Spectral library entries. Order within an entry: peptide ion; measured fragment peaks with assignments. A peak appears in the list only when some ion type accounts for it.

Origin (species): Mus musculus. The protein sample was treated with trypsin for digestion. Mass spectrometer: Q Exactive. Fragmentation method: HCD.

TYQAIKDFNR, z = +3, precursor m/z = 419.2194
-----
101.071|13 <Q immonium>
120.081|10 <F immonium>
136.076|70 <Y immonium>
172.108|5 <internal-QA-CO>
175.119|15 <y1+>
200.103|10 <internal-QA>
237.123|100 <a2+>
272.135|5 <y2-NH3+>
289.162|6 <y2+>
292.129|10 <internal-YQ>
313.187|5 <internal-QAI>
331.667|9 <y5-NH3++>
340.180|16 <y5++>
363.167|9 <internal-YQA>
396.724|7 <y6++>
432.241|8 <y7++>
436.230|41 <y3+>
487.266|27 <y8-H2O++>
487.760|22 <y8-NH3++>
551.257|47 <y4+>
577.802|5 <y9++>
662.326|5 <y5-NH3+>
679.351|46 <y5+>
792.435|20 <y6+>
863.471|21 <y7+>
-----
Probability correct: 0.99